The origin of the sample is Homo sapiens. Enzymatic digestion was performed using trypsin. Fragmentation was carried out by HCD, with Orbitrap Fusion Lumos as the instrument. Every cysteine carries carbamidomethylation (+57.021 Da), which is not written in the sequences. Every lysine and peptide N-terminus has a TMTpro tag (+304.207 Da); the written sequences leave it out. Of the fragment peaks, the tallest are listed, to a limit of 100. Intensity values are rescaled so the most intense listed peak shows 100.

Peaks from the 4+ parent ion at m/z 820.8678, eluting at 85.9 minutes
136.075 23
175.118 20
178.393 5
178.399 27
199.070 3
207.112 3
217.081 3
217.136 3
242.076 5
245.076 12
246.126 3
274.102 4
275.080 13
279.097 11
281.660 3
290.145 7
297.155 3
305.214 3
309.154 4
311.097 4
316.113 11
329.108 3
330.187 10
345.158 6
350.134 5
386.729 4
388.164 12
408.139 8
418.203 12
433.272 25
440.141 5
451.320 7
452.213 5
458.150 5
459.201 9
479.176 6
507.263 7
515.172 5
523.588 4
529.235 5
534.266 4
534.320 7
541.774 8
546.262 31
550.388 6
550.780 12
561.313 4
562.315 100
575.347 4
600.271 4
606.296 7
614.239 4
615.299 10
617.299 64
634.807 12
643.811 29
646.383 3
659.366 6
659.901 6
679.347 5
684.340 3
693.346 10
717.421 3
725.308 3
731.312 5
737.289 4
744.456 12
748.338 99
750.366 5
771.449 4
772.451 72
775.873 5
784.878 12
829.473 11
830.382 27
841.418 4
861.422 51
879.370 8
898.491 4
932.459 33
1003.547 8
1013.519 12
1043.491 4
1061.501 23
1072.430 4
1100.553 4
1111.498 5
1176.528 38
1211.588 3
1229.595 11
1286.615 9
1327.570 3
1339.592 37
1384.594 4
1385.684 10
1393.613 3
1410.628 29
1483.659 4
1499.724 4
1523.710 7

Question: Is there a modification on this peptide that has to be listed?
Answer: Yes, it carries phosphorylation on S6.

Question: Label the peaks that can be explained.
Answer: y1 = 175.118, y2 = 290.145, y3 = 418.203, y4 = 546.262, y5 = 617.299, y5²⁺ = 309.154, y6 = 748.338, y7 = 861.422, y8 = 932.459, y9 = 1061.501, y10 = 1176.528, y11 = 1339.592, y12 = 1410.628, y13 = 1523.710, b1 = 433.272, b2 = 562.315, b3 = 659.366, b4 = 772.451, b5 = 829.473, b7 = 1111.498, b9 = 1327.570, b10 = 1384.594, b11 = 1483.659, y4-NH3 = 529.235, y5-NH3 = 600.271, y6-NH3 = 731.312, y9-H2O = 1043.491, y12-NH3 = 1393.613, b6-H3PO4 = 898.491, b7-H3PO4 = 1013.519, b8-H3PO4 = 1100.553, b9-H3PO4 = 1229.595, b10-H3PO4 = 1286.615, b11-H3PO4 = 1385.684, b12-H3PO4 = 1499.724, a2 = 534.320, a4 = 744.456, internal SE-H2O = 199.070, internal SE = 217.081, internal DE = 245.076, internal SEG = 274.102, internal NC = 275.080, internal YD = 279.097, internal DEA = 316.113, internal CLA = 345.158, internal AYD = 350.134, internal NCL = 388.164, internal YDE = 408.139, internal NCLA = 459.201, internal AYDE = 479.176, immonium Y = 136.075, tag ion = 305.214

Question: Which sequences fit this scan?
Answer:
1. QEPLGS[+79.9663]DSEGVNCLAYDEAIMAQQDR: near certain, 98%

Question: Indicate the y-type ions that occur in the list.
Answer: y1, y2, y3, y4, y5, y6, y7, y8, y9, y10, y11, y12 and y13.